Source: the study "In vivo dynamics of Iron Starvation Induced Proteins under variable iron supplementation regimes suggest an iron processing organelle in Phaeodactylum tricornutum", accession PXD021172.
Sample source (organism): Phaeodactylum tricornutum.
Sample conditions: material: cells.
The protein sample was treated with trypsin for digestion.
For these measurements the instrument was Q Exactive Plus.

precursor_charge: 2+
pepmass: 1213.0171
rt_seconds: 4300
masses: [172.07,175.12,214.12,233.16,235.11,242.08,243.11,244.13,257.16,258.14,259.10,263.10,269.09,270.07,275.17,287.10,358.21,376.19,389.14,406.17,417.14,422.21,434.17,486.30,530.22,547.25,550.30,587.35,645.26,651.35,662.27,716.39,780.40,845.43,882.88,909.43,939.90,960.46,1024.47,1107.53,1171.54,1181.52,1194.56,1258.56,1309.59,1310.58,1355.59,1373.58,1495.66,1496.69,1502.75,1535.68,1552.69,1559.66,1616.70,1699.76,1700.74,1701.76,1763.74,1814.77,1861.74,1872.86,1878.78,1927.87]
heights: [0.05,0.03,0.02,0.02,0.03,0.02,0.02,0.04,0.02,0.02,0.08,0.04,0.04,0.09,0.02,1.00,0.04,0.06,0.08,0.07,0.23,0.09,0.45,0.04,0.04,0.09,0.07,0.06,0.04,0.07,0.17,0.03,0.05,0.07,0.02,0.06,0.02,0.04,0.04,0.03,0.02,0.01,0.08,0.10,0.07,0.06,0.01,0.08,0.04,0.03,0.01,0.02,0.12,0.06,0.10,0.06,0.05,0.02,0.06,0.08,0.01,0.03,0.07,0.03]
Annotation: 275.17 is y(2), 422.21 is y(3), 550.30 is y(4), 651.35 is y(5), 780.40 is y(6), 909.43 is y(7), 1024.47 is y(8), 1171.54 is y(9), 1258.56 is y(10), 1373.58 is y(11), 1559.66 is y(12), 1616.70 is y(13), 1763.74 is y(14), 1878.78 is y(15), 939.90 is y(15)^2, 172.07 is b(1), 287.10 is b(2), 434.17 is b(3), 547.25 is b(4), 662.27 is b(5), 257.16 is y(2)-H2O, 258.14 is y(2)-NH3, 358.21 is y(3)-CH4SO, 486.30 is y(4)-CH4SO, 587.35 is y(5)-CH4SO, 716.39 is y(6)-CH4SO, 845.43 is y(7)-CH4SO, 960.46 is y(8)-CH4SO, 1107.53 is y(9)-CH4SO, 1194.56 is y(10)-CH4SO, 1309.59 is y(11)-CH4SO, 1355.59 is y(11)-H2O, 1495.66 is y(12)-CH4SO, 1552.69 is y(13)-CH4SO, 1699.76 is y(14)-CH4SO, 1861.74 is y(15)-NH3, 1927.87 is y(16)-CH4SO, 269.09 is b(2)-H2O, 270.07 is b(2)-NH3, 417.14 is b(3)-NH3, 530.22 is b(4)-NH3, 645.26 is b(5)-NH3, 259.10 is a(2), 406.17 is a(3), 235.11 is int. SF, 263.10 is int. DF, 376.19 is int. DFI, 389.14 is int. WDS
Peptide matches:
1) (+57.02)-NDFIDFGWDSFDEETKM(+15.99)QK [leaning, 75%]
2) ND(+57.02)FIDFGWDSFDEETKM(+15.99)QK [doubtful, 10%]
3) another sequence or form [doubtful, 15%]
Too few site-determining ions to place the modification firmly.
Precursor neutral mass: 2424.020 Da